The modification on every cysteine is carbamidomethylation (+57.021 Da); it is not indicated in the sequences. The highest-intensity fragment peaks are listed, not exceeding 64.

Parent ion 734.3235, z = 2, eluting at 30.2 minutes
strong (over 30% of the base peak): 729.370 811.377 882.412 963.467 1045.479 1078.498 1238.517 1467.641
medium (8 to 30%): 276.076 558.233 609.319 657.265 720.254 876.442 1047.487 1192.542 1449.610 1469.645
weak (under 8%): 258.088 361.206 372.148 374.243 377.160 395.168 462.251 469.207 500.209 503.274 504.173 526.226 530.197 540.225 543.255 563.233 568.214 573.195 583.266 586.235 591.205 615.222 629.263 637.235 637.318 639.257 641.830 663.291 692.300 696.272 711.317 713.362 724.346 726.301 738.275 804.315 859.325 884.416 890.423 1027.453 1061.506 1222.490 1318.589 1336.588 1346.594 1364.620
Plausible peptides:
1. MGSFYASN[+0.9840]FTDVK	near certain
PTMs: deamidation on N8
Chemical formula: C66H94N14O22S
Precursor mass error: -4.3 ppm
Share of listed intensity explained: 46%
Organism: Periconia digitata
Precursor neutral mass: 1466.632 Da
Annotation: 361.206 y3; 462.251 y4; 609.319 y5; 724.346 y6; 811.377 y7; 882.412 y8; 1045.479 y9; 1192.542 y10; 1336.588 y12; 586.235 b5; 657.265 b6; 859.325 b8; 1027.453 y9-H2O; 1318.589 y12-H2O; 258.088 b3-H2O; 568.214 b5-H2O; 639.257 b6-H2O; 558.233 a5; 1467.641 precursor; 469.207 internal SFYA

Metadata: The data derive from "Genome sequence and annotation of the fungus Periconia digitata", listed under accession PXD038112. This sample is of Periconia digitata origin. Sample conditions: strain: Y3 (CNCM I-4278); material: mycelium. The enzyme used for digestion was trypsin. Recorded on timsTOF Pro.